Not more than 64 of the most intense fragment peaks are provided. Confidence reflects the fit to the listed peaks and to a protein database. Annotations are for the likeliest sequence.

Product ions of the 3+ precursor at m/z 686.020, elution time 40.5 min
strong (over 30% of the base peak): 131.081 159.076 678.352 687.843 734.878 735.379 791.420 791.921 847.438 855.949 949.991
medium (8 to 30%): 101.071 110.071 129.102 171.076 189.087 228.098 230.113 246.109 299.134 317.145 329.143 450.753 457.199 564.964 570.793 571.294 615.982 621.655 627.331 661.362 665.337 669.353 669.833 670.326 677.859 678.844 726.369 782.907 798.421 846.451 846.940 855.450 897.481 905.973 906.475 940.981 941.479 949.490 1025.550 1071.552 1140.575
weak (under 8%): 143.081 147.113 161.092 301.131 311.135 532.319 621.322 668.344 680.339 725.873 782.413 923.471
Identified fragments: 147.113 is y1 +K, 532.319 is y4 +QTR, 661.362 is y5 +E, 798.421 is y6 +H, 897.481 is y7 +V, 1025.550 is y8 +Q, 1140.575 is y9 +D, 570.793 is y9++, 627.331 is y10++ +I, 677.859 is y11++ +T, 734.878 is y12++ +N, 791.420 is y13++ +I, 855.450 is y14++ +Q, 905.973 is y15++ +T, 949.490 is y16++ +S, 159.076 is b2 +SA, 246.109 is b3 +S, 129.102 is y1-H2O, 725.873 is y12-H2O++, 726.369 is y12-NH3++, 782.413 is y13-H2O++, 782.907 is y13-NH3++, 846.451 is y14-H2O++, 846.940 is y14-NH3++, 940.981 is y16-NH3++, 228.098 is b3-H2O, 329.143 is b4-H2O, 457.199 is b5-H2O, 131.081 is a2, 680.339 is prec-NH3+++, 161.092 is int. ST-CO, 171.076 is int. ST-H2O, 189.087 is int. ST, 230.113 is int. TQ, 299.134 is int. STQ-H2O, 317.145 is int. STQ, 101.071 is Q immonium, 110.071 is H immonium, 571.294 is y9++ isotope, 735.379 is y12++ isotope, 791.921 is y13++ isotope, 847.438 is y14-NH3++ isotope, 855.949 is y14++ isotope, 906.475 is y15++ isotope, 941.479 is y16-NH3++ isotope, 949.991 is y16++ isotope
Candidate: SASTQINTIDQVHEQTRK - 0.99
Mods: none; Chemical formula: C84H142N28O32; Share of listed intensity explained: 81%; Bonds covered: 14 of 17; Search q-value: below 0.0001

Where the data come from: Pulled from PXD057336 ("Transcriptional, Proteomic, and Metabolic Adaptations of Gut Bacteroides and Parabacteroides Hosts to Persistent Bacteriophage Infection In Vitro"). The protease used was trypsin. Fragmentation was carried out by HCD, with Orbitrap Exploris 480 as the instrument.